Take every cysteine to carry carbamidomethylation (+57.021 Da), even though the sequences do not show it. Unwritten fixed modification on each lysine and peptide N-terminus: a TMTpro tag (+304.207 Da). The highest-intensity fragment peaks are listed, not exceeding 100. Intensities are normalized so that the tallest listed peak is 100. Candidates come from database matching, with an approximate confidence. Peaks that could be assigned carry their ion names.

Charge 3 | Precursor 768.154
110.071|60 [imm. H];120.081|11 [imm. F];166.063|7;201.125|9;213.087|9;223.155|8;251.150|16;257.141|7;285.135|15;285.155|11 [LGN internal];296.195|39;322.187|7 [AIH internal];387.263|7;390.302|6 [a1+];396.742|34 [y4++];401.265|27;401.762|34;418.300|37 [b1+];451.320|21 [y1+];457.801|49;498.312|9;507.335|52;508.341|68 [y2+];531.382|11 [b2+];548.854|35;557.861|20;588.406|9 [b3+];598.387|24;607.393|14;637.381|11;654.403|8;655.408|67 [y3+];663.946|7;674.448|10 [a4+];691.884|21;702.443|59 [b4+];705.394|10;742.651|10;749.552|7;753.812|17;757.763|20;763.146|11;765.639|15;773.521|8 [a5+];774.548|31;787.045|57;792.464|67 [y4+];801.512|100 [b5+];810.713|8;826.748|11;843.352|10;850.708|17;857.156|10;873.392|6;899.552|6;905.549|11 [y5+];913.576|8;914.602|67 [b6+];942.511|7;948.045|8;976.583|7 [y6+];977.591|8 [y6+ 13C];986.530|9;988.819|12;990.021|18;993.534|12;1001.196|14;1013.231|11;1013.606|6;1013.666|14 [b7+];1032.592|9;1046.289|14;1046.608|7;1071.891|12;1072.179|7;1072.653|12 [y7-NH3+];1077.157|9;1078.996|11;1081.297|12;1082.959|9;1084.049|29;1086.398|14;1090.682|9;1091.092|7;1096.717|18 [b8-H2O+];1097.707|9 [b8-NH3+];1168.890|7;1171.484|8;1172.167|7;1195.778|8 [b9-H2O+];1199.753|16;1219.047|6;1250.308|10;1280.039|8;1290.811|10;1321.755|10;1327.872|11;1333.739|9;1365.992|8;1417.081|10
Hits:
1) LLGNVLVTVLAIHFGK	0.99
Formula: C97[13C]14H186N22[15N]4O25
Calculated monoisotopic mass: 2301.4434 Da
Explained intensity: 41%
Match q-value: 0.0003

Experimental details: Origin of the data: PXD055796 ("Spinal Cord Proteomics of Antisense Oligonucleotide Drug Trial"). Sample origin: Homo sapiens. Protein cleavage by trypsin. Fragment spectra were generated by HCD and measured on Orbitrap Astral.